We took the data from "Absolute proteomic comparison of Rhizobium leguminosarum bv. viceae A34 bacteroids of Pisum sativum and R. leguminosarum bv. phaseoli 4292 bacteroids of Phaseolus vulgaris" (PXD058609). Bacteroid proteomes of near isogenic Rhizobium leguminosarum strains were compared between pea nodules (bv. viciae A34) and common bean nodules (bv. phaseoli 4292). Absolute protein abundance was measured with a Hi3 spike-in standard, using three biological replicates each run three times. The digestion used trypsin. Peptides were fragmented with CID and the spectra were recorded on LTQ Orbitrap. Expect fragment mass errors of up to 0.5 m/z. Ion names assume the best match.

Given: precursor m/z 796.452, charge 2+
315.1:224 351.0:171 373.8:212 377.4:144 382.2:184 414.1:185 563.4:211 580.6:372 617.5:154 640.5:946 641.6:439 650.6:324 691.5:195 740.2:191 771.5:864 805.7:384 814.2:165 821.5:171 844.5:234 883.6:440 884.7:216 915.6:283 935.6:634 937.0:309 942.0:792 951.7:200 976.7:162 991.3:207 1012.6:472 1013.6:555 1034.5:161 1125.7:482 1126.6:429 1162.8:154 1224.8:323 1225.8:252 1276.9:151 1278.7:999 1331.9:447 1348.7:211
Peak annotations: 640.5 -> y6+, 771.5 -> y7+, 1012.6 -> y9+, 1125.7 -> y10+, 1224.8 -> y11+, 580.6 -> b6+, 821.5 -> b8+, 1348.7 -> b13+, 377.4 -> y7-H2O++, 563.4 -> b6-NH3+, 691.5 -> b7-NH3+, 935.6 -> b9-NH3+, 641.6 -> y6+ M+1, 1126.6 -> y10+ M+1, 1225.8 -> y11+ M+1
Candidate sequences:
#1 NGPVVIQLMPEVAPK (confidence 99%)
Modified residues: none
Bond coverage: 6 of 14
Taxon: Rhizobium leguminosarum
Residues whose order the peaks leave open: N1-V4, Q7-L8, P10-A13, P14-K15